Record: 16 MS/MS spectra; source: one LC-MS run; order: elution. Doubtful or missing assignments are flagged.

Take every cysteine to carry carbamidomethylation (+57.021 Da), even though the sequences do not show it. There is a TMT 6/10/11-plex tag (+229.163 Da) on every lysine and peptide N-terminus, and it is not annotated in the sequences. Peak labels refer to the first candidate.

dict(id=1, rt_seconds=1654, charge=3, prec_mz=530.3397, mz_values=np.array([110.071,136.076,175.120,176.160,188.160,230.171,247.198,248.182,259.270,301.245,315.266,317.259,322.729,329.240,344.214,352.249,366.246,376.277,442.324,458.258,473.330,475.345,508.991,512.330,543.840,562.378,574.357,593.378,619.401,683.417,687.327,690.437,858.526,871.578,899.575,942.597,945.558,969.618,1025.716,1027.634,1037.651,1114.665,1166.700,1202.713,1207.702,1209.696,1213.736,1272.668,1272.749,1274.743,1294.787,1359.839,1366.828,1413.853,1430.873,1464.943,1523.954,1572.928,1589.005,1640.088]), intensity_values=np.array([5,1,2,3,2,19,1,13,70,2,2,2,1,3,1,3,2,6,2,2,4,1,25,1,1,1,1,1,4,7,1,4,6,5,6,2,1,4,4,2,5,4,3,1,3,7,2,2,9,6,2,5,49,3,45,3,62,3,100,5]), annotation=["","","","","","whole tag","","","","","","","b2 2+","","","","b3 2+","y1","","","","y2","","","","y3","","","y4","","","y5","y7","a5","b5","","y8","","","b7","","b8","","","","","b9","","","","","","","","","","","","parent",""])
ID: GKSPAAGSVK
Confidence: 90%
Molecular formula: C62[13C]12H128N15[15N]3O19; Bonds covered: 7 of 9

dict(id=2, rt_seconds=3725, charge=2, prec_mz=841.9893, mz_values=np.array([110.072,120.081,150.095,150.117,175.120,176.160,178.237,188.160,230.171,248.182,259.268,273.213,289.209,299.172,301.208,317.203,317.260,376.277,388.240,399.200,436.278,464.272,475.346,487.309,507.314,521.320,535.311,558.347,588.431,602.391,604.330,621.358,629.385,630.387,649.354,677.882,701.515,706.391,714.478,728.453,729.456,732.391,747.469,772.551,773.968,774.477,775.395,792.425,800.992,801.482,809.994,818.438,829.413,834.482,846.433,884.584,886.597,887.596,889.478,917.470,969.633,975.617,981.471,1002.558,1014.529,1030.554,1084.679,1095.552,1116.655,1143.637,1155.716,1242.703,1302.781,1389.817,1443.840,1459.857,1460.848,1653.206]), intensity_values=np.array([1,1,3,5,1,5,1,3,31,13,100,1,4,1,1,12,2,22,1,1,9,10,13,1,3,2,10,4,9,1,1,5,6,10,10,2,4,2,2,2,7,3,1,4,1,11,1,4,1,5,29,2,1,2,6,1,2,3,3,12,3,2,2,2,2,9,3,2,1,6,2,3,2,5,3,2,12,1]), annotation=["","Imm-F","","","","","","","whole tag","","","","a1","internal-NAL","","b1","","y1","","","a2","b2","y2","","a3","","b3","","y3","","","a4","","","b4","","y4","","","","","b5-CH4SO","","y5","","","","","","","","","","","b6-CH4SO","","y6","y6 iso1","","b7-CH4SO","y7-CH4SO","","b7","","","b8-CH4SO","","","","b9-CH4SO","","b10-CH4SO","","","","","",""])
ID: SFANM[+15.9949]NALIVK as its M+1 isotope
Confidence: 99%
Molecular formula: C70[13C]8H130N16[15N]2O20S; Bonds covered: 10 of 10

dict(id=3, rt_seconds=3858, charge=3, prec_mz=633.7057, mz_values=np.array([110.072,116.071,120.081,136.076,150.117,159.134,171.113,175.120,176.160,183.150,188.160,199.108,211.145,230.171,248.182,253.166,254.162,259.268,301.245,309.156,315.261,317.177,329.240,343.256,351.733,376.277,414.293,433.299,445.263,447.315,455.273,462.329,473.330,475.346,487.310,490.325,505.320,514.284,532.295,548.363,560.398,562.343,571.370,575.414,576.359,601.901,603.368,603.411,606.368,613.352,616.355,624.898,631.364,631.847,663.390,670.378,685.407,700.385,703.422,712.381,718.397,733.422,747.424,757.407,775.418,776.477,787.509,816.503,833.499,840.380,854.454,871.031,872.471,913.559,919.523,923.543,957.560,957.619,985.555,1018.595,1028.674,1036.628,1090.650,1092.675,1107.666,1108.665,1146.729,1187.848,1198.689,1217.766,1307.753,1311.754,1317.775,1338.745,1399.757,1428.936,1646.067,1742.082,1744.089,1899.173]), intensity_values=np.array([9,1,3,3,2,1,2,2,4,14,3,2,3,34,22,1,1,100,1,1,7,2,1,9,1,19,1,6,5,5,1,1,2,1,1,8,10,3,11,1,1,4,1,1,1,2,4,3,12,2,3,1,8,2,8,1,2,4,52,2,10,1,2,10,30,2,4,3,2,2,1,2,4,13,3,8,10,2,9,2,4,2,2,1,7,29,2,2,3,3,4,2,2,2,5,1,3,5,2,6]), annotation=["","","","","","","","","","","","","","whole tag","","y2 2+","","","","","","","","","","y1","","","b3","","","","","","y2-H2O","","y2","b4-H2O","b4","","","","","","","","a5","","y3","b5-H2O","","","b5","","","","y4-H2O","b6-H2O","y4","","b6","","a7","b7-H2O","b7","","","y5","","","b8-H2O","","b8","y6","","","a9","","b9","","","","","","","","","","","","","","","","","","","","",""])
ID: SGASVSGPIPLPTEK as its M+1 isotope
Confidence: 99%
Molecular formula: C79[13C]8H146N18[15N]2O26; Bonds covered: 12 of 14

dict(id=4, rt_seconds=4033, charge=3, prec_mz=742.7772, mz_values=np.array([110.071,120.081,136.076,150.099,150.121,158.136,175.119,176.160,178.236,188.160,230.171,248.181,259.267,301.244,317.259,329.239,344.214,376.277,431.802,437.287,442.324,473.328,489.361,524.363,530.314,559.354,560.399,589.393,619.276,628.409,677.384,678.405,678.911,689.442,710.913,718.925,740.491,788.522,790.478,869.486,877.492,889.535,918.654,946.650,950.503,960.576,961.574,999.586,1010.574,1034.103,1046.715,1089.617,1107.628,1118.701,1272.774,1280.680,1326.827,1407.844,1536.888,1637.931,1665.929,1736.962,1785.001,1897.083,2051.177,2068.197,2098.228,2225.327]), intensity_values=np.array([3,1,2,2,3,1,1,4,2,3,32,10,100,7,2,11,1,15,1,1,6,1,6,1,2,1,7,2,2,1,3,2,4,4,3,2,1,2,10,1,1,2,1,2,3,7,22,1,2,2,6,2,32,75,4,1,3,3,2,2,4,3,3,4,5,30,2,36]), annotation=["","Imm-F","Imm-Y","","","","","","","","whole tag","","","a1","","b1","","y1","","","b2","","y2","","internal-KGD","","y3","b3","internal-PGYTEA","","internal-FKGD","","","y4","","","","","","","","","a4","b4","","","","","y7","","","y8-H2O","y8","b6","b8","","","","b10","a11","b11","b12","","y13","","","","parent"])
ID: VIFKGDPGYTEAIK as its M+1 isotope
Confidence: 99%
Molecular formula: C96[13C]12H172N19[15N]3O27; Bonds covered: 11 of 13

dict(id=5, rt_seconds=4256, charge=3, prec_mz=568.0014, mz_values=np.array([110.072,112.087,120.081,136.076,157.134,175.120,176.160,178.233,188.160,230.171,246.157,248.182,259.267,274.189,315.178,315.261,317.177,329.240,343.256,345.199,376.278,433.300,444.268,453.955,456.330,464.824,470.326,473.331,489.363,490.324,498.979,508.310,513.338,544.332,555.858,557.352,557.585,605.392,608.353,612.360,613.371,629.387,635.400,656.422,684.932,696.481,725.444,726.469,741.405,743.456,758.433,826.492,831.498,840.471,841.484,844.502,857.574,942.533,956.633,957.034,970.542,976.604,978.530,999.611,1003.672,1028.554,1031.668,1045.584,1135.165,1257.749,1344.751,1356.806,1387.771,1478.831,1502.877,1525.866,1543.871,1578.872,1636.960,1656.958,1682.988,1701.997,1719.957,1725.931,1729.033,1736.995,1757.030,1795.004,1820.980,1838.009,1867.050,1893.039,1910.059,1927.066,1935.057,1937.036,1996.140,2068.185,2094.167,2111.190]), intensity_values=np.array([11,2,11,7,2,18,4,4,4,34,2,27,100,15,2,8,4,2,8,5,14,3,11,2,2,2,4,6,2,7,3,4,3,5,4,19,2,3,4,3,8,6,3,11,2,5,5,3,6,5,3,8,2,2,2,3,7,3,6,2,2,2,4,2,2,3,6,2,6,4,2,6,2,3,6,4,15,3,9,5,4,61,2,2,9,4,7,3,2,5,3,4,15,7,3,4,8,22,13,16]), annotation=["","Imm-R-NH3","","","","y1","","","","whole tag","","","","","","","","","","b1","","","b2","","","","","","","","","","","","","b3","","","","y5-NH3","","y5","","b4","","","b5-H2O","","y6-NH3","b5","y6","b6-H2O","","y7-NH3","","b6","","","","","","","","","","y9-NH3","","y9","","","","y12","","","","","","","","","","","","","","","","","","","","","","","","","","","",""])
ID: DVLVSTVEALNRR as its M+1 isotope
Confidence: 99%
Molecular formula: C70[13C]4H130N21[15N]O23; Bonds covered: 9 of 12

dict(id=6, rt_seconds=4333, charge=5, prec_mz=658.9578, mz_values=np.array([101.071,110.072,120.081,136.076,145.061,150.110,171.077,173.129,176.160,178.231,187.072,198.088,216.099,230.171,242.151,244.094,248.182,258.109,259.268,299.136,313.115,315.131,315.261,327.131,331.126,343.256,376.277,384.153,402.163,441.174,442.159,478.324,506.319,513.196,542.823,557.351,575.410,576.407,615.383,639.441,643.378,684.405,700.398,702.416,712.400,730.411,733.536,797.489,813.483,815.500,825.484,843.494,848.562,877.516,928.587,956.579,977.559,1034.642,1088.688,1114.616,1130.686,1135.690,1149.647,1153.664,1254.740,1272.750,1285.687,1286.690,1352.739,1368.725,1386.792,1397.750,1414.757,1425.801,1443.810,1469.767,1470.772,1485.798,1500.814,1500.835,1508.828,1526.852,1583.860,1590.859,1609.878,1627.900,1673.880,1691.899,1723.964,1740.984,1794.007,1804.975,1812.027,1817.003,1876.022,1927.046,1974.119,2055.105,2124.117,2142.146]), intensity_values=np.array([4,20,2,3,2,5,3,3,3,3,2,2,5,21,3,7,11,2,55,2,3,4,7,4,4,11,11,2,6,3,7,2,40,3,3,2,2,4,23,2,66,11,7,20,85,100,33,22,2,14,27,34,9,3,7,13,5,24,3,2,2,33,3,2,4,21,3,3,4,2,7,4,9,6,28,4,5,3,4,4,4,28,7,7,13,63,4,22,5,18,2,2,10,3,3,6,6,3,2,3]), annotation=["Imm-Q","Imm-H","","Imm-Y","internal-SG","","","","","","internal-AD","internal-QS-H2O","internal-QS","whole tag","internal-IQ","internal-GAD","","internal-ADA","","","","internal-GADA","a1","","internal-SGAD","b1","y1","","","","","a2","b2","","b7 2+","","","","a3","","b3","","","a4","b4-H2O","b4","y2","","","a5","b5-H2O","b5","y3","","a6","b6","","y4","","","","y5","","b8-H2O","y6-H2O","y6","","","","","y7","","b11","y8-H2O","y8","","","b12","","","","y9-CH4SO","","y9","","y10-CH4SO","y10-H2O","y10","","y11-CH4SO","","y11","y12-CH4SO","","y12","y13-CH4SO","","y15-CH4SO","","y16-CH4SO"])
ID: IYHSLIQSGADAITM[+15.9949]GNHTWDKK as its M+1 isotope
Confidence: 99%
Molecular formula: C138[13C]12H236N35[15N]3O42S; Bonds covered: 19 of 22

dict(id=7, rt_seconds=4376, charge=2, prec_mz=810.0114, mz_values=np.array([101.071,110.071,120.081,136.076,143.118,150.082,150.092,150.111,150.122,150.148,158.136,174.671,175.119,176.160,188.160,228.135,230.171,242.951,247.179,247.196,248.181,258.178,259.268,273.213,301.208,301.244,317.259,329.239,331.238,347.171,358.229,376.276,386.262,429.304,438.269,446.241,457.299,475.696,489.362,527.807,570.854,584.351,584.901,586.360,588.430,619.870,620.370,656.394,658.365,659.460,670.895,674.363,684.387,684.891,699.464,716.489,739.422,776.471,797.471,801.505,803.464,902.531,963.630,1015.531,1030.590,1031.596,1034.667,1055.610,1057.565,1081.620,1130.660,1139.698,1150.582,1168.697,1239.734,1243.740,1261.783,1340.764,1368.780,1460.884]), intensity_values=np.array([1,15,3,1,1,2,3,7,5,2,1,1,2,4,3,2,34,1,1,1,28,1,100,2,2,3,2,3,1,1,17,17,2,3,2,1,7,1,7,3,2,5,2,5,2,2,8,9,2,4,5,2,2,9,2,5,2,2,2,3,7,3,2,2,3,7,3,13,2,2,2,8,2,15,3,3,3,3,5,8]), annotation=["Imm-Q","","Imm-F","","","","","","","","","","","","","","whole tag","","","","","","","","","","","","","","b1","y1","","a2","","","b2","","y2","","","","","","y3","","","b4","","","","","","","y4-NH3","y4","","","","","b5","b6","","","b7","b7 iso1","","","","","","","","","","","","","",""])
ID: QVQAFVQVIK as its M+1 isotope
Confidence: 99%
Molecular formula: C70[13C]8H130N16[15N]2O18; Bonds covered: 8 of 9

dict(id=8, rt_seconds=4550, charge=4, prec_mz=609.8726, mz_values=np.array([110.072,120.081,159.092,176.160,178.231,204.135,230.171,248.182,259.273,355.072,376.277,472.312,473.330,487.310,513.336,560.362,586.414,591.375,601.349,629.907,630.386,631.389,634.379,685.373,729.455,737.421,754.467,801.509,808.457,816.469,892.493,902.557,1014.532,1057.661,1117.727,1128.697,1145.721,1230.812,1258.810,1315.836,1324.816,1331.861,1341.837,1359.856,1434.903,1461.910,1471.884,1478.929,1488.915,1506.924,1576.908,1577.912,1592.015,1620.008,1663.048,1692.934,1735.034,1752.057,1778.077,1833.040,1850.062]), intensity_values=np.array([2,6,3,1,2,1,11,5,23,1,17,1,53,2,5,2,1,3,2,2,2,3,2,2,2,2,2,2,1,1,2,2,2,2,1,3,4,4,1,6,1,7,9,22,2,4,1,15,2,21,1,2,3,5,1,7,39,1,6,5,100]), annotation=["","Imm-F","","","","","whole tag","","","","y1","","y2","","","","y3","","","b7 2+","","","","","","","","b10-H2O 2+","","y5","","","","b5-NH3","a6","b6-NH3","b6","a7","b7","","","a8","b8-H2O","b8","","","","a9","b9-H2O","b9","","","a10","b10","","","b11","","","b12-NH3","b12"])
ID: YKRPAAITFLDDIPK as its M+1 isotope
Confidence: 99%
Molecular formula: C106[13C]12H190N23[15N]3O28; Bonds covered: 9 of 14

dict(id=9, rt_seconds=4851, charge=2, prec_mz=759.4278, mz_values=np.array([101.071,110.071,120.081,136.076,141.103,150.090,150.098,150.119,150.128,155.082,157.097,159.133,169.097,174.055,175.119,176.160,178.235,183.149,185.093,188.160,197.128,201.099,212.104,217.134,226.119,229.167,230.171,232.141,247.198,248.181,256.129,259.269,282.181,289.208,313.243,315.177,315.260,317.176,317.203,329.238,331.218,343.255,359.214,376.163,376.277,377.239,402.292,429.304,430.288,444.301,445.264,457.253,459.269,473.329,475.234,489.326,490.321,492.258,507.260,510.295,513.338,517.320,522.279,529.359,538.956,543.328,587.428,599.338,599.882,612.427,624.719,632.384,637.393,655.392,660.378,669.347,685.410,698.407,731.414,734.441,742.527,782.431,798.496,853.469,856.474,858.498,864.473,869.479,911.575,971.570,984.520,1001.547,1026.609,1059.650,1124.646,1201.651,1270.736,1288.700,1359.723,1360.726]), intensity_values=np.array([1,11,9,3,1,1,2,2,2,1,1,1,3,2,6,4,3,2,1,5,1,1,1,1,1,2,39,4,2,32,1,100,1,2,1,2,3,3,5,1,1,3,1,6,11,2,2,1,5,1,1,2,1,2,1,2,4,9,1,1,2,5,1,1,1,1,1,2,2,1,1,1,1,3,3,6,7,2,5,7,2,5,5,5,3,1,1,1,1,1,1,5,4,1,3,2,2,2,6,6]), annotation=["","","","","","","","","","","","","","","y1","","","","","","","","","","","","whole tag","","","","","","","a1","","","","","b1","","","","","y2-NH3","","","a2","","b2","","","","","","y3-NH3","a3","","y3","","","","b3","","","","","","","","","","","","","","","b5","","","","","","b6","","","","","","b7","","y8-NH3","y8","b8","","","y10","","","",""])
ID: SLSPALIDVW[+31.9898]R
Confidence: 90%
Molecular formula: C66[13C]4H113N16[15N]O20; Bonds covered: 8 of 10

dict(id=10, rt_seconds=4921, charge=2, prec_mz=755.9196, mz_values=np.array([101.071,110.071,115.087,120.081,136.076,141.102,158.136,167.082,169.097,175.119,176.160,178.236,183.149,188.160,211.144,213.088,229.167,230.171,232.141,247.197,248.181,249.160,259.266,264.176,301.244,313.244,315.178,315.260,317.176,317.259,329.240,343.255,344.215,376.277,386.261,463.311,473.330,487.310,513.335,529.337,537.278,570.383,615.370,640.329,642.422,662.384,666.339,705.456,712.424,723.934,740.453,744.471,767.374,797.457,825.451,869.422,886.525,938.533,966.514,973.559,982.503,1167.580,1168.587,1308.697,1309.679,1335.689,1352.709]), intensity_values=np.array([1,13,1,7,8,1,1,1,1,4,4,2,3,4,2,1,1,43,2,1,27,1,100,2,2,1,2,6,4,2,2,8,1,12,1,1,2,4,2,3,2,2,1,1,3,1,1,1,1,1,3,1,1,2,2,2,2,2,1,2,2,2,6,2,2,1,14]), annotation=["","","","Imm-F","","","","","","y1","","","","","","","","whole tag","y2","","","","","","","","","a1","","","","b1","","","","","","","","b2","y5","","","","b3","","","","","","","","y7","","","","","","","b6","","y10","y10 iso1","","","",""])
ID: IWLTTEFTGGR as its M+1 isotope
Confidence: 85%
Molecular formula: C67[13C]4H109N16[15N]O19; Bonds covered: 7 of 10

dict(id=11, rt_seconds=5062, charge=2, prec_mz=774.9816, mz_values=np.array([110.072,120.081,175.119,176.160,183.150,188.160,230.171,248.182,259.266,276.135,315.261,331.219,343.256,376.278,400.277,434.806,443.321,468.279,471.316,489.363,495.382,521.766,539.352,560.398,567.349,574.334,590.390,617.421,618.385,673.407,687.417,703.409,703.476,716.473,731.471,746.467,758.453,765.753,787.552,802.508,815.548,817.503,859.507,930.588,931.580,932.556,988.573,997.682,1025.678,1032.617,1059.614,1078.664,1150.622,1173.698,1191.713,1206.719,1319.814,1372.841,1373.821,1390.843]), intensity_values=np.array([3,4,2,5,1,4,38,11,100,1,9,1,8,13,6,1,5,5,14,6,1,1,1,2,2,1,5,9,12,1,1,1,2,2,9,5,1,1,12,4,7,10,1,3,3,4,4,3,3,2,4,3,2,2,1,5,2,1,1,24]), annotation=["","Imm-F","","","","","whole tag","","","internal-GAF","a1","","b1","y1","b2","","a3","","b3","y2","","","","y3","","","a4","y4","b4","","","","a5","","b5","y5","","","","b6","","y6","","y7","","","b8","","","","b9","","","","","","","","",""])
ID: LGAFIAEGALK as its M+1 isotope
Confidence: 99%
Molecular formula: C67[13C]8H124N14[15N]2O18; Bonds covered: 10 of 10

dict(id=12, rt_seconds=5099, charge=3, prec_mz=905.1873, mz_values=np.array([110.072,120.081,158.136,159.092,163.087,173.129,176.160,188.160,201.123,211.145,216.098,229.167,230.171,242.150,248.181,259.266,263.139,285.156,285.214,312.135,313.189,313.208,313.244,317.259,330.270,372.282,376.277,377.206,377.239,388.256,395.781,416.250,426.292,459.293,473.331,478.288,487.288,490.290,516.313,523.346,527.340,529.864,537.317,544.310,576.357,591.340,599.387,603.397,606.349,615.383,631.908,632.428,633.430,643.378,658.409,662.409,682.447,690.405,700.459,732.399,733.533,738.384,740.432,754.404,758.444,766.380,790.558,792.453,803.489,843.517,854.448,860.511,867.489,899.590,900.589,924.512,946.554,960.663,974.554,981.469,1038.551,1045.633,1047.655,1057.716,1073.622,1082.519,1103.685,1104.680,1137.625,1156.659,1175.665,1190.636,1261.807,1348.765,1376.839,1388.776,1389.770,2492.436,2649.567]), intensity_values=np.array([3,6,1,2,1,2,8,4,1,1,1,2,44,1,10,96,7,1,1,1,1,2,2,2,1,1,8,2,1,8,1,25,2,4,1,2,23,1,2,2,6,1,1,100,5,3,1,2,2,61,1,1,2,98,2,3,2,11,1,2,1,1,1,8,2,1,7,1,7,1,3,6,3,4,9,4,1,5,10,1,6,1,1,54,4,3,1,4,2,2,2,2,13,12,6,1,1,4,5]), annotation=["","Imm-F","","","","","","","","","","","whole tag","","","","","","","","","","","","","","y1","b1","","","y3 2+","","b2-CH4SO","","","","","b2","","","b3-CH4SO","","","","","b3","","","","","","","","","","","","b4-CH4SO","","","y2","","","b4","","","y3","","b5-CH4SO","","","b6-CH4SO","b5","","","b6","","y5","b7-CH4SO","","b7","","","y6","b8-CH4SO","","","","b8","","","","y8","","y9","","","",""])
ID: M[+15.9949]LTYIGNVTVN[+0.9840]GFPGIGKK
Confidence: 90%
Molecular formula: C116[13C]12H208N25[15N]3O33S; Bonds covered: 15 of 18

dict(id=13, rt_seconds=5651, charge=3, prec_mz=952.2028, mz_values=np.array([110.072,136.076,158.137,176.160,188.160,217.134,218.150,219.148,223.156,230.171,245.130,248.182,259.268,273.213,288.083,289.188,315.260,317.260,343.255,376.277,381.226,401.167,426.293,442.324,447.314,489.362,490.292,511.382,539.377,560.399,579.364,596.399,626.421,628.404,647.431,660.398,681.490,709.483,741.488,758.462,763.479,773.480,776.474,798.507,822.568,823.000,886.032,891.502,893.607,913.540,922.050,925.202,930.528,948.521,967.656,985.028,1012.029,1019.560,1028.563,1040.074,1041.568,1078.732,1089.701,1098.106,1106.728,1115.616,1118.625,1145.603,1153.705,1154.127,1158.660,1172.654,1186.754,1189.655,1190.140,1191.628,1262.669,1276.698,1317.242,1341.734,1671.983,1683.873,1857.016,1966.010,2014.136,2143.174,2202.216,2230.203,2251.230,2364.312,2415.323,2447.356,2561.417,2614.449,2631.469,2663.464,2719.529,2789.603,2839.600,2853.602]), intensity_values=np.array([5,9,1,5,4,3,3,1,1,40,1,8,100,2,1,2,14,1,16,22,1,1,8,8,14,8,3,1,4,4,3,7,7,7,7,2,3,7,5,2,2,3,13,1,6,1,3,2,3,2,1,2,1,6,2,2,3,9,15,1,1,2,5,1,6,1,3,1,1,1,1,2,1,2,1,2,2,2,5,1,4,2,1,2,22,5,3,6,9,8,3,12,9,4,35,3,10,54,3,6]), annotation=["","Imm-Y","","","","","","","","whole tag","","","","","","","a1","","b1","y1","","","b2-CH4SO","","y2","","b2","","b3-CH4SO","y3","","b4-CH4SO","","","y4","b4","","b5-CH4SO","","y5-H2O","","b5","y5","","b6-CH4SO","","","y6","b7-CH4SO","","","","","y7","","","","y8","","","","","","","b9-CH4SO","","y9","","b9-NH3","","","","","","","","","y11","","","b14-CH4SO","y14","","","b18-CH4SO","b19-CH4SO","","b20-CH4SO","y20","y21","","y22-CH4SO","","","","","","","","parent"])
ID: LM[+15.9949]LGILAGRPFYSAVAGDESIAK as its M+1 isotope
Confidence: 80%

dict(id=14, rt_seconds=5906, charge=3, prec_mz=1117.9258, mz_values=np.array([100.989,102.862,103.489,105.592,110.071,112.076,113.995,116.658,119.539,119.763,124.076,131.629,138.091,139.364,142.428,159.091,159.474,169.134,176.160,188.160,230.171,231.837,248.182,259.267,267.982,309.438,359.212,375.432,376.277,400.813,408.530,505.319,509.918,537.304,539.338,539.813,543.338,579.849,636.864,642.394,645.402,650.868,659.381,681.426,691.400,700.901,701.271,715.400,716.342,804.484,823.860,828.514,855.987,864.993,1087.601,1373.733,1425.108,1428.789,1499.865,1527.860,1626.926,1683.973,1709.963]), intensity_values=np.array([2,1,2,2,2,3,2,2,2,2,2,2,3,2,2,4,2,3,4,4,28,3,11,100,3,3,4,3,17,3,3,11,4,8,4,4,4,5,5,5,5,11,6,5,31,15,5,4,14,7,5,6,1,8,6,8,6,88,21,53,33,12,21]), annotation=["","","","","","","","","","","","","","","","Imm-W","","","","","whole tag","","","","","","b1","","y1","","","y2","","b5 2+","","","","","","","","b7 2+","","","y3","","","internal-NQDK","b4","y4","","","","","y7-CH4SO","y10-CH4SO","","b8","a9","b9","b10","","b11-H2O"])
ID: ENQDKINQVVTWSQAAM[+15.9949]EIWEK as its M+1 isotope
Confidence: 85%
Could also be: ENQDKINQVVTW[+15.9949]SQAAMEIWEK as its M+1 isotope (10%)
These differ only in where the modification sits.
Molecular formula: C140[13C]12H239N34[15N]3O45S; Bonds covered: 11 of 21

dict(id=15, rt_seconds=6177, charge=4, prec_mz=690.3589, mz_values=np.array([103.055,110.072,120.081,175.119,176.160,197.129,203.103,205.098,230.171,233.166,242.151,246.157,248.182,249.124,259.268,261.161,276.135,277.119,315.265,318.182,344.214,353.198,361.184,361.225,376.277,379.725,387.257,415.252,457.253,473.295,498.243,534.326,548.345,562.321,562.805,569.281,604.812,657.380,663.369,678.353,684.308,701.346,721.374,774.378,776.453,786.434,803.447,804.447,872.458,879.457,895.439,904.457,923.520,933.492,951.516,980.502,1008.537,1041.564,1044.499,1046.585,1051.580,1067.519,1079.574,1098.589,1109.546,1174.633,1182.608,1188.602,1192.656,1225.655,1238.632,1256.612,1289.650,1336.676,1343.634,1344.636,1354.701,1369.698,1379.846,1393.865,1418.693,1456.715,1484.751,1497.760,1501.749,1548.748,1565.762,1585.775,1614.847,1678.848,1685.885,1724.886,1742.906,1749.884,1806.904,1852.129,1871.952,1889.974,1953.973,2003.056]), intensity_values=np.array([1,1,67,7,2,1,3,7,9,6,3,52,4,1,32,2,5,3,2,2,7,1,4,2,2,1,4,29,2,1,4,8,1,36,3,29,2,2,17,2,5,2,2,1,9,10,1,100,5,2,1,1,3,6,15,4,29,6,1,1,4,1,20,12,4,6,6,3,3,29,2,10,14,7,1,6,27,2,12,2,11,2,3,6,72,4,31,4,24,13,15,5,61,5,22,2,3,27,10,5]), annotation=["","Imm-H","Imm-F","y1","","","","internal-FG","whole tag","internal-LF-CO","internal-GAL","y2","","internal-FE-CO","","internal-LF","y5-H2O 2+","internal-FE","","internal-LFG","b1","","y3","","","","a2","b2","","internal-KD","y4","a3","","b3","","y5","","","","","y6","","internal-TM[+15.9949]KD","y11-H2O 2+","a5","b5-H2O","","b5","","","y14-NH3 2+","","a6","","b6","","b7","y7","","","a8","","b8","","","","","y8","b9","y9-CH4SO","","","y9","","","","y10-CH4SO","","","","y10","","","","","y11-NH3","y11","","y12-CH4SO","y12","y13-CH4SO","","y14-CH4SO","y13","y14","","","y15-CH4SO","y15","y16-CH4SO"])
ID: NAFELFGALFETM[+15.9949]KDAHDAR as its M+1 isotope
Confidence: 99%
Molecular formula: C118[13C]8H191N29[15N]2O36S; Bonds covered: 18 of 19

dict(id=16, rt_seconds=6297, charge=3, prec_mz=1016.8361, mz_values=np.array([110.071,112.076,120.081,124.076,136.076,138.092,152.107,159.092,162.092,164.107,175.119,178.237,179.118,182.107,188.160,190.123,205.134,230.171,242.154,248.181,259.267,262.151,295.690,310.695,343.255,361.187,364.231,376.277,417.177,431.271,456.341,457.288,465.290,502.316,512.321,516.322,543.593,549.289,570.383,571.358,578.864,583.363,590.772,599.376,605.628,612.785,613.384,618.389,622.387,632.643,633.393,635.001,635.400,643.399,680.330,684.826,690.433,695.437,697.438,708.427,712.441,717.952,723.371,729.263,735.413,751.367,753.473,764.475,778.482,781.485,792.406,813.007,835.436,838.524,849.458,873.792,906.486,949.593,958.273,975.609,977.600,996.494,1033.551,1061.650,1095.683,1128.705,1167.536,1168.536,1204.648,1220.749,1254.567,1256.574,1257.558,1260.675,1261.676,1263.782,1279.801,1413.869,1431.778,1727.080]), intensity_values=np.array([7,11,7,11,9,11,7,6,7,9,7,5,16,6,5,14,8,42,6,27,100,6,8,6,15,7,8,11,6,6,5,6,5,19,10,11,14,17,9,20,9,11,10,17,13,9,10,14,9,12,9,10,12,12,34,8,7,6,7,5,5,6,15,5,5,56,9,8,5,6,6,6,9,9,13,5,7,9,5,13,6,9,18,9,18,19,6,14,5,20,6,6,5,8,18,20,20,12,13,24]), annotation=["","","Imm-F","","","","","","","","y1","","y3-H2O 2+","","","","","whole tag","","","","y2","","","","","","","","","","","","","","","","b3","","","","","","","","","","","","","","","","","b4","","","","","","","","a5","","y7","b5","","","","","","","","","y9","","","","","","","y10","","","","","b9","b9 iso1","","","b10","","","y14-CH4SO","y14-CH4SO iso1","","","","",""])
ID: DGFMAPFGDSPTVGIGGITM[+15.9949]GGGFGVLSR as its M+3 isotope
Confidence: 90%
Molecular formula: C132[13C]4H210N33[15N]O41S2; Bonds covered: 10 of 28

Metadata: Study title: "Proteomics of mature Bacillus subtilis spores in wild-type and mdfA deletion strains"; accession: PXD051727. The sample was obtained from Bacillus subtilis PY79. The sample: strain: PY79; material: mature spores; extract: high pH reversed-phase peptide fraction; fraction: 7. The peptides result from digestion with trypsin. Acquired on Orbitrap Fusion.